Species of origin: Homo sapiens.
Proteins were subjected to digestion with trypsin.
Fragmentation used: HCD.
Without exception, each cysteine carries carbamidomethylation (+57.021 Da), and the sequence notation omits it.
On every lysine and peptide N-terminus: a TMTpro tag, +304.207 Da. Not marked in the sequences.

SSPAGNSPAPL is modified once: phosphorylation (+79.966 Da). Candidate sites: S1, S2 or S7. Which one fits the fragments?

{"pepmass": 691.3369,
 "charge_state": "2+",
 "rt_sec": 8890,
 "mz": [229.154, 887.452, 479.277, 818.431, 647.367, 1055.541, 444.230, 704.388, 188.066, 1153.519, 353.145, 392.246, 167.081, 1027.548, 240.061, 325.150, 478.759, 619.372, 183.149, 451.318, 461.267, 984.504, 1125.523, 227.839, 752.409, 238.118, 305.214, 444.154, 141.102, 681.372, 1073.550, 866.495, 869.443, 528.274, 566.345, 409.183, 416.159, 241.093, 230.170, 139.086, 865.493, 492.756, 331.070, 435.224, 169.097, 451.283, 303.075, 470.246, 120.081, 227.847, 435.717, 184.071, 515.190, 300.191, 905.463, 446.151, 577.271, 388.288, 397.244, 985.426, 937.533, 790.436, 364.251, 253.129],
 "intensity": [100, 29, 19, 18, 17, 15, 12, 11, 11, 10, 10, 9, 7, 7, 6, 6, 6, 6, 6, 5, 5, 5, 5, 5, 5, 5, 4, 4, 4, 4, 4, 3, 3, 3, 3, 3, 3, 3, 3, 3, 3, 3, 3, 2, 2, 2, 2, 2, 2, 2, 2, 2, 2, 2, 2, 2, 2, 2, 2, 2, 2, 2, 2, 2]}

The modification is assigned to S7: SSPAGNS(ph)PAPL. A fit to b2 at 479.277, b4 at 647.367 and b6 at 818.431 is obtained with S7 and not with S2. Judged by b2 at 479.277, b4 at 647.367 and b6 at 818.431, the fit is to S7 and not to S1.

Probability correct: 0.99
Peak identities:
y2 +PL	229.154
y3 +A	300.191
y4 +P	397.244
b1 +S	392.246
b2 +S	479.277
b4 +PA	647.367
b5 +G	704.388
b6 +N	818.431
b7 +S(ph)	985.426
b9 +PA	1153.519
b2-H2O	461.267
b7-H3PO4	887.452
b8-H3PO4	984.504
b9-H3PO4	1055.541
a1	364.251
a2	451.283
a4	619.372
a6	790.436
a9	1125.523
PA-CO internal	141.102
PA internal	169.097
cleaved tag	305.214